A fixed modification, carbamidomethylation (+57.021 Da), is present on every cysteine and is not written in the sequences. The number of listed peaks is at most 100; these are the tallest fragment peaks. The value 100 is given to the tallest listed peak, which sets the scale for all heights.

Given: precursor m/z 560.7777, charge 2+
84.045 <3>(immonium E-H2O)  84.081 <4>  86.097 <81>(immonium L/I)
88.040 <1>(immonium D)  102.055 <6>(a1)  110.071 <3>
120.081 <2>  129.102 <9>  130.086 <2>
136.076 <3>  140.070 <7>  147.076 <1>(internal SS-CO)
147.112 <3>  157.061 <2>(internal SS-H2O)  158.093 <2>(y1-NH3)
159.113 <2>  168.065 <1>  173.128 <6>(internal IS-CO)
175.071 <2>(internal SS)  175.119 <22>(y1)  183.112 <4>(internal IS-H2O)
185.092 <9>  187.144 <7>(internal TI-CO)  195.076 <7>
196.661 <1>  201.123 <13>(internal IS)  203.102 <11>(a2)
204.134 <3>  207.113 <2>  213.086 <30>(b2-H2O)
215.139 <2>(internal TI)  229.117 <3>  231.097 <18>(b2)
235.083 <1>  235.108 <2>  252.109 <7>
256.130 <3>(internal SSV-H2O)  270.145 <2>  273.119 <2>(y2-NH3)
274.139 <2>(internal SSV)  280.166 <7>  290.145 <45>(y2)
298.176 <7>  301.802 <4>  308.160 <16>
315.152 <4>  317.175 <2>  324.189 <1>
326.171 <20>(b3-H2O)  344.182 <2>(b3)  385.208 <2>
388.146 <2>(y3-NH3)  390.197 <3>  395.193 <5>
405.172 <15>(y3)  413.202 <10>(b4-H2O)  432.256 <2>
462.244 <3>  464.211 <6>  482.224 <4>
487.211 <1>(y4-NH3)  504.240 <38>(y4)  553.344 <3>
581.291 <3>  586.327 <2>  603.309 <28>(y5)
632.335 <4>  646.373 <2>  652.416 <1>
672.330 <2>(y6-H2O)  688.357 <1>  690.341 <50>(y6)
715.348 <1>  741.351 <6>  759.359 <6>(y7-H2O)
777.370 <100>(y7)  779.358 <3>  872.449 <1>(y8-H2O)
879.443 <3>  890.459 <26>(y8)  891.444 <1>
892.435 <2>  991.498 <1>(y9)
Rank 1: ETISSVVDDR, 99%
Modified residues: none | Elemental formula: C45H77N13O20 | Cleavages seen: 9 of 9 | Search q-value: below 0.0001 | Source protein: Beta-glucosidase cel3A (SMACR_05638, A0A8S8ZIP8) | Protein positions: 195-204

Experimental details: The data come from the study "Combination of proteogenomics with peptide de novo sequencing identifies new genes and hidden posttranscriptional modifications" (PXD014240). Source organism: Sordaria macrospora. Proteins were subjected to digestion with trypsin.